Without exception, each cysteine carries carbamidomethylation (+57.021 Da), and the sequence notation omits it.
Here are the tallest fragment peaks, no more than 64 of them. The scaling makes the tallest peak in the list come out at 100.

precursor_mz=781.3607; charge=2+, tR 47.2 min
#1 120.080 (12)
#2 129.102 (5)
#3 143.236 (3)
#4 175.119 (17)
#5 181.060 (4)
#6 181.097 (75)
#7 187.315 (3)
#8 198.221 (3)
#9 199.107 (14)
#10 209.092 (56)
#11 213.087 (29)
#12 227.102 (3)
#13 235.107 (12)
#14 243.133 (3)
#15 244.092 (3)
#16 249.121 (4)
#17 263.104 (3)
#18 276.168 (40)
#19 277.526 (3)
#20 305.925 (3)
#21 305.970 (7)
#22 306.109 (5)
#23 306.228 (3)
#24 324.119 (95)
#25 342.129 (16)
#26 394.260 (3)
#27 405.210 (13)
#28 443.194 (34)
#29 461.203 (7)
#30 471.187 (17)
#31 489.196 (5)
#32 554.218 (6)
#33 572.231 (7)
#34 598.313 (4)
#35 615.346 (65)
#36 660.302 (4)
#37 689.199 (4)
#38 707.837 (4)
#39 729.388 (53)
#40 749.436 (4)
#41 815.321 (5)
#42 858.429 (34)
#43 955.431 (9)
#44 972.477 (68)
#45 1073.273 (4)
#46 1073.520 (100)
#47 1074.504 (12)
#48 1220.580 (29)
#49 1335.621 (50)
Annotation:
175.119: y1
276.168: y2
405.210: y3
615.346: y5
729.388: y6
858.429: y7
972.477: y8
1073.520: y9
1220.580: y10
1335.621: y11
227.102: b2
342.129: b3
489.196: b4
598.313: y5-NH3
955.431: y8-NH3
707.837: y12-H2O(2+)
209.092: b2-H2O
324.119: b3-H2O
471.187: b4-H2O
572.231: b5-H2O
815.321: b7-H2O
199.107: a2
461.203: a4
213.087: int PD
235.107: int DF-CO
243.133: int LE
244.092: int NE
249.121: int FT
263.104: int DF
120.080: Imm-F
Best match: (ac)-SPDFTNENPLETR
Confidence: high, 85%
Mods: acetylation on the N-terminus
Chemical formula: C66H100N18O26
Theoretical neutral mass: 1560.7056 Da
Precursor mass error: +0.8 ppm
Matched intensity: 81%
Protein match: Sodium/potassium-transporting ATPase subunit alpha-1 (ATP1A1, P05023)
Neutral mass: 1560.707 Da
Order not shown by the fragments: S1-P2, P9-L10

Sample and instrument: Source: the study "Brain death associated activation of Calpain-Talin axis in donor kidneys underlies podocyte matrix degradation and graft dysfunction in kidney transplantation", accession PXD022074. The sample was taken from Homo sapiens. Experimental condition: run type: fraction series; material: kidney cortex biopsy, pooled; fraction: gel slice 08. The proteins were cleaved with trypsin. Acquisition was done on Q Exactive HF.